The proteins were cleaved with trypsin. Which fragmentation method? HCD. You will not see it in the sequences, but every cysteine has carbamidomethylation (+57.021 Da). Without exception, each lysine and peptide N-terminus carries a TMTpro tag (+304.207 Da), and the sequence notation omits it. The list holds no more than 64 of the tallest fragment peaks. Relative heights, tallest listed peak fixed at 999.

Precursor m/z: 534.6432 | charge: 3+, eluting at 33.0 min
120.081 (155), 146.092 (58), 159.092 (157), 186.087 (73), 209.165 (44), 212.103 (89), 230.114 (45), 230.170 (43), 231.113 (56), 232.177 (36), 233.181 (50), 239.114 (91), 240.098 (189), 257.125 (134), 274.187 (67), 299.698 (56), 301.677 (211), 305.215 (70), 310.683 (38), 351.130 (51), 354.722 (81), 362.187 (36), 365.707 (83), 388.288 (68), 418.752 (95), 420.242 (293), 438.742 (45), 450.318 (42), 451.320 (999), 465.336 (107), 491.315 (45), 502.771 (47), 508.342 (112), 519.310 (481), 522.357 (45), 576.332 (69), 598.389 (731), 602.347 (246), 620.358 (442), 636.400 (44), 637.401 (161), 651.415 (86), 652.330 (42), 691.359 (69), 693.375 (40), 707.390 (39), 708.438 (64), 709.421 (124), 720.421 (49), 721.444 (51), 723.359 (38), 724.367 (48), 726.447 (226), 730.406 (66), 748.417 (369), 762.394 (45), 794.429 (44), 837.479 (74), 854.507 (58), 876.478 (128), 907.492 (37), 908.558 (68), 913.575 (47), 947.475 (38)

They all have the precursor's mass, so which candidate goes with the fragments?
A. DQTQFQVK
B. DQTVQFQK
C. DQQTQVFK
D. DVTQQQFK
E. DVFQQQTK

The answer is D. How many b and y ions does each candidate match? 2 for A, 6 for B, 4 for C, 10 for D and 4 for E.

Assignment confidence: 99%
Annotated peaks: 451.320 y1+ | 598.389 y2+ | 299.698 y2++ | 726.447 y3+ | 854.507 y4+ | 420.242 b1+ | 519.310 b2+ | 620.358 b3+ | 748.417 b4+ | 876.478 b5+ | 708.438 y3-H2O+ | 709.421 y3-NH3+ | 837.479 y4-NH3+ | 602.347 b3-H2O+ | 730.406 b4-H2O+ | 491.315 a2+ | 720.421 a4+ | 212.103 int. TQ-H2O | 230.114 int. TQ | 257.125 int. QQ | 120.081 Imm-F | 305.215 intact tag